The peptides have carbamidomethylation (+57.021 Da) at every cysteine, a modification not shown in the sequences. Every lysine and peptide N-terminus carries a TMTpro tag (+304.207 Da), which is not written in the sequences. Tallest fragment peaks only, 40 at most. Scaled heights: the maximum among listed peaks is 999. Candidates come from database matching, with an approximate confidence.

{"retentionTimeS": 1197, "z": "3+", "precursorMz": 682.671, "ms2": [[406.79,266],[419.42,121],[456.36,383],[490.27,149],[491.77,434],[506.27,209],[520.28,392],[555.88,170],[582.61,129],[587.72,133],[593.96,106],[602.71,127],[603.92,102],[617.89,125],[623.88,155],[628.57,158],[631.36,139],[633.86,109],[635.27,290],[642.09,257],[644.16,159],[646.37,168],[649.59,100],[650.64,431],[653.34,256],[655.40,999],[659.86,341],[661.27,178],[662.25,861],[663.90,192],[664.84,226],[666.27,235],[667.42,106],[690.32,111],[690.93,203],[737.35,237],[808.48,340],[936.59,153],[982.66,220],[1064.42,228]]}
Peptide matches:
- AGGPPQVAGAQAACSEDR [0.99]
PTMs: only the fixed ones
Monoisotopic mass: 2044.9921 Da
Explained intensity: 43%
Bonds covered: 10 of 17
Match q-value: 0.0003
Protein: Centromere protein H (CENPH, Q9H3R5)
Location: 22-39
Organism: Homo sapiens
Observed mass: 2044.991 Da
Stretches of unproven order: A1-G3, P4-Q6, S15-R18
What each peak is:
456.36 b7²⁺
490.27 b3
506.27 y4
520.28 b9²⁺
555.88 b10²⁺
617.89 y12²⁺
646.37 b12-H2O²⁺
655.40 b12²⁺
666.27 y5
667.42 y5+i
690.93 b13²⁺
737.35 y6
808.48 y7
982.66 b8
1064.42 y10

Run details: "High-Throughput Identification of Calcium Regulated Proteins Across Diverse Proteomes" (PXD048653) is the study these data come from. The biological material was derived from Homo sapiens. Protein digestion was performed with trypsin. Instrument: Orbitrap Eclipse, CID. Low-resolution MS/MS; allow 0.5 m/z on fragment masses.